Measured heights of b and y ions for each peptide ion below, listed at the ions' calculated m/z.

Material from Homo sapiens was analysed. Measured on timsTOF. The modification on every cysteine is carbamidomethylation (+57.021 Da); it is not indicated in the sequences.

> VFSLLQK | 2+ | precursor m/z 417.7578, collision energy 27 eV
[334.176,38] b3
[388.255,100] y3
[501.340,41] y4
[588.372,56] y5
[735.440,60] y6

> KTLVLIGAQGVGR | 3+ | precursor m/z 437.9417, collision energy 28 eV
[343.234,46] b3
[388.230,75] y4
[442.302,15] b4
[516.289,57] y5
[555.386,83] b5
[587.326,76] y6
[644.347,100] y7
[668.471,30] b6
[725.492,50] b7
[757.432,7] y8
[796.529,24] b8

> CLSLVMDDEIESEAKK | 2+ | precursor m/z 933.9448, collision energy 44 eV
[562.320,57] y5
[691.362,59] y6
[704.347,45] b6
[819.374,54] b7
[933.489,100] y8
[1176.527,54] b10

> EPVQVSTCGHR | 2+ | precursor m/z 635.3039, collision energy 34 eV
[326.171,52] b3
[369.199,60] y3
[630.278,79] y5
[717.310,100] y6
[816.378,48] y7
[901.408,12] b8
[944.437,78] y8
[1043.505,66] y9
[1095.489,78] b10

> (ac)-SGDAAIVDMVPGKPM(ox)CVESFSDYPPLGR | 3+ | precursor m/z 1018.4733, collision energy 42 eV
[442.277,10] y4
[539.330,76] y5
[702.393,100] y6
[771.352,81] b8
[885.895,28] y15++
[904.452,31] y8
[949.942,69] y16++
[978.453,90] y17++
[1001.461,69] b10
[1001.950,81] b19++
[1026.979,79] y18++
[1076.514,68] y19++
[1138.553,29] y10
[1142.034,48] y20++
[1199.547,21] y21++
[1249.082,57] y22++
[1267.595,32] y11

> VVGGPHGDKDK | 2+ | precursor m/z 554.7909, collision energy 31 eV
[390.235,82] y3
[505.262,100] y4
[796.395,54] y7
[910.438,34] y9
[1009.506,21] y10

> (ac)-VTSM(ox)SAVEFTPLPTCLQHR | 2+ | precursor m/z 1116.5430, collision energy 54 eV
[553.320,42] y4
[713.351,59] y5
[814.399,81] y6
[863.382,100] b8
[1111.498,63] b10